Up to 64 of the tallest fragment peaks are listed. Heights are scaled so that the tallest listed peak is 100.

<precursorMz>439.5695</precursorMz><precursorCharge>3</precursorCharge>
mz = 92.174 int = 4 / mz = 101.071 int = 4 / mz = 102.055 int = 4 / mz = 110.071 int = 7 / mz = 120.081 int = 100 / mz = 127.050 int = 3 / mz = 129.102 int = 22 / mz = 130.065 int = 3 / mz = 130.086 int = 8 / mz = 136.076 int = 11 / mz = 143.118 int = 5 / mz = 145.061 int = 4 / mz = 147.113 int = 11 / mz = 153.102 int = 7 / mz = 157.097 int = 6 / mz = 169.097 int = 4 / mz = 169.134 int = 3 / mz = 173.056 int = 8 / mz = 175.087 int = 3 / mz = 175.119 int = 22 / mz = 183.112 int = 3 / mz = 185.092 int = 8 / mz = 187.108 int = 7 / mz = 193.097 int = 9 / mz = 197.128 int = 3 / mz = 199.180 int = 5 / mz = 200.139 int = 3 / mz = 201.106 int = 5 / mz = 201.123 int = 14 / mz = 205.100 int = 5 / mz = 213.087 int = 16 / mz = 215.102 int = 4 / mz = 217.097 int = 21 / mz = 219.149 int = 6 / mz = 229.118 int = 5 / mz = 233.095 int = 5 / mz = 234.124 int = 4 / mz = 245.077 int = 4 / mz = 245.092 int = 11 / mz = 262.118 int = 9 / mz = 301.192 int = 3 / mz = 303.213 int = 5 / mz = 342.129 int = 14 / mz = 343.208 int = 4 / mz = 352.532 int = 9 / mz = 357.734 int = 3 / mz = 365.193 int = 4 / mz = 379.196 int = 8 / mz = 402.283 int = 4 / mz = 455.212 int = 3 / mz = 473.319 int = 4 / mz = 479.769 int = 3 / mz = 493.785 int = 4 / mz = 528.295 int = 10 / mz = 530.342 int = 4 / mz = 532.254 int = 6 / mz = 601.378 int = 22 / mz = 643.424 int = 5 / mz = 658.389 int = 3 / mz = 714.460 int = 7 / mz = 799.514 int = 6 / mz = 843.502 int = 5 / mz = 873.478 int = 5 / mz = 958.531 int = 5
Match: FNPDELGAAVKR
Assignment confidence: 0.99
Next best: none
Monoisotopic mass: 1315.6884 Da
Error: -1.3 ppm
Share of listed intensity explained: 52%
Bond coverage: 9 of 11
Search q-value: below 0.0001
Protein match: Chemotaxis protein methyltransferase CheV (cheV, B6EJH0)
Location: 291-302
Protein's organism: Aliivibrio salmonicida
Assignments:
mz = 92.174 int = 4 ion = none / mz = 101.071 int = 4 ion = none / mz = 102.055 int = 4 ion = imm E / mz = 110.071 int = 7 ion = none / mz = 120.081 int = 100 ion = imm F / mz = 127.050 int = 3 ion = none / mz = 129.102 int = 22 ion = none / mz = 130.065 int = 3 ion = none / mz = 130.086 int = 8 ion = none / mz = 136.076 int = 11 ion = none / mz = 143.118 int = 5 ion = none / mz = 145.061 int = 4 ion = none / mz = 147.113 int = 11 ion = none / mz = 153.102 int = 7 ion = none / mz = 157.097 int = 6 ion = none / mz = 169.097 int = 4 ion = none / mz = 169.134 int = 3 ion = none / mz = 173.056 int = 8 ion = none / mz = 175.087 int = 3 ion = none / mz = 175.119 int = 22 ion = y1 / mz = 183.112 int = 3 ion = none / mz = 185.092 int = 8 ion = int. PD-CO / mz = 187.108 int = 7 ion = none / mz = 193.097 int = 9 ion = none / mz = 197.128 int = 3 ion = none / mz = 199.180 int = 5 ion = none / mz = 200.139 int = 3 ion = none / mz = 201.106 int = 5 ion = none / mz = 201.123 int = 14 ion = none / mz = 205.100 int = 5 ion = none / mz = 213.087 int = 16 ion = int. PD / mz = 215.102 int = 4 ion = none / mz = 217.097 int = 21 ion = none / mz = 219.149 int = 6 ion = none / mz = 229.118 int = 5 ion = none / mz = 233.095 int = 5 ion = none / mz = 234.124 int = 4 ion = a2 / mz = 245.077 int = 4 ion = int. DE / mz = 245.092 int = 11 ion = b2-NH3 / mz = 262.118 int = 9 ion = b2 / mz = 301.192 int = 3 ion = y6^2 / mz = 303.213 int = 5 ion = y2 / mz = 342.129 int = 14 ion = int. PDE / mz = 343.208 int = 4 ion = none / mz = 352.532 int = 9 ion = y10^3 / mz = 357.734 int = 3 ion = y7^2 / mz = 365.193 int = 4 ion = none / mz = 379.196 int = 8 ion = none / mz = 402.283 int = 4 ion = y3 / mz = 455.212 int = 3 ion = int. PDEL / mz = 473.319 int = 4 ion = y4 / mz = 479.769 int = 3 ion = y9^2 / mz = 493.785 int = 4 ion = none / mz = 528.295 int = 10 ion = y10^2 / mz = 530.342 int = 4 ion = none / mz = 532.254 int = 6 ion = none / mz = 601.378 int = 22 ion = y6 / mz = 643.424 int = 5 ion = none / mz = 658.389 int = 3 ion = none / mz = 714.460 int = 7 ion = y7 / mz = 799.514 int = 6 ion = none / mz = 843.502 int = 5 ion = y8 / mz = 873.478 int = 5 ion = none / mz = 958.531 int = 5 ion = y9

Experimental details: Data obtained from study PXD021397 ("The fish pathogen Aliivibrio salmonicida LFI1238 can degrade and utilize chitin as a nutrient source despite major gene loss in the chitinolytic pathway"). Sample species: Aliivibrio salmonicida LFI1238. Sample details: strain: LFI1238; medium: minimal medium with 1% beta-chitin as sole carbon source; time: mid-exponential phase. The digestion used trypsin. Run on Q Exactive, fragmented with HCD.